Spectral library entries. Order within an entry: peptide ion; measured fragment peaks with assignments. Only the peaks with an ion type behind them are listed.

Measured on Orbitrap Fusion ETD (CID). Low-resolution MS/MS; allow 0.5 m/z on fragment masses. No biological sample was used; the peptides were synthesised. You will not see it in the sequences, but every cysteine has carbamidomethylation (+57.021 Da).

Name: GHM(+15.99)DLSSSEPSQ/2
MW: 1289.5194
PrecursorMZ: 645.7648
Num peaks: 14
234.2 5 y2
331.2 60 y3
570.3 15 b5
617.5 15 y11++
634.2 19 y6
636.6 100 precursor-H2O++
657.3 7 b6
721.4 9 y7
831.4 7 b8
942.4 13 b9-H2O
960.4 98 b9
961.3 24 b9 13C
1144.5 11 b11
1145.5 5 b11 13C
Chance of being right: 0.99

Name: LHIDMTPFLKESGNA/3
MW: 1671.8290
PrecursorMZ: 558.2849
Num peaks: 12
478.2 15 b8++
481.9 83 y9++
532.4 10 y10++
535.0 46 b9++
605.2 22 y6
663.4 12 b11++
706.8 34 b12++
711.3 56 b6
712.4 13 b6 13C
718.4 12 y7
735.5 18 b13++
792.7 100 b14++
Chance of being right: 0.99